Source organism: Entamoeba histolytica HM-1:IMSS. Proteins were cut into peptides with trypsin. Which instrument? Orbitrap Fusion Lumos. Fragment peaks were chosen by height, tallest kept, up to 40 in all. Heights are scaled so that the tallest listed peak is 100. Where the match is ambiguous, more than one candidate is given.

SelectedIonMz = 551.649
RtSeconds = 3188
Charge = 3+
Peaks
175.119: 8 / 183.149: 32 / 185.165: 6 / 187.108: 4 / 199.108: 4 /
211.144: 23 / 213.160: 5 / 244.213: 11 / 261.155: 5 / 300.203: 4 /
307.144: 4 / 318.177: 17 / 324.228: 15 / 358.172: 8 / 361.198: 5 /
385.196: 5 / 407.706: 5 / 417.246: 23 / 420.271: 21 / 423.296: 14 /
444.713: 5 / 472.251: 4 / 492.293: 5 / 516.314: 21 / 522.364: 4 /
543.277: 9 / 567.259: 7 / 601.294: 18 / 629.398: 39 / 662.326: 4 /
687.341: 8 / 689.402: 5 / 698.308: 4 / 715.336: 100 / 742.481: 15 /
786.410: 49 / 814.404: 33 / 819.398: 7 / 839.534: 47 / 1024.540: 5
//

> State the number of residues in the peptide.
15 residues in total.

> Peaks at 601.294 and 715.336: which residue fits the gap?
That is a gap of 114.042, so it matches asparagine (N) (residue mass 114.043).

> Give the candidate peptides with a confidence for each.
VRDTENVPIIVVGNK - secure, 99%

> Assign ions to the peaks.
183.149 [internal PI-CO], 185.165 [internal IV-CO], 211.144 [internal PI], 213.160 [internal IV], 261.155 [y2], 318.177 [y3], 324.228 [internal PII], 358.172 [b6^2], 407.706 [b7^2], 417.246 [y4], 420.271 [y8^2], 423.296 [internal VPII], 472.251 [b4], 516.314 [y5], 522.364 [internal PIIVV], 601.294 [b5], 629.398 [y6], 687.341 [a6], 698.308 [b6-NH3], 715.336 [b6], 742.481 [y7], 786.410 [a7], 814.404 [b7], 839.534 [y8], 1024.540 [b9]

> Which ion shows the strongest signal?
The peak at m/z 715.336 is the ion b6, which here means the first 6 residues (VRDTEN), charge 1+.

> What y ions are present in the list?
y2, y3, y4, y5, y6, y7 and y8.

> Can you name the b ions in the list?
b4, b5, b6, b7 and b9.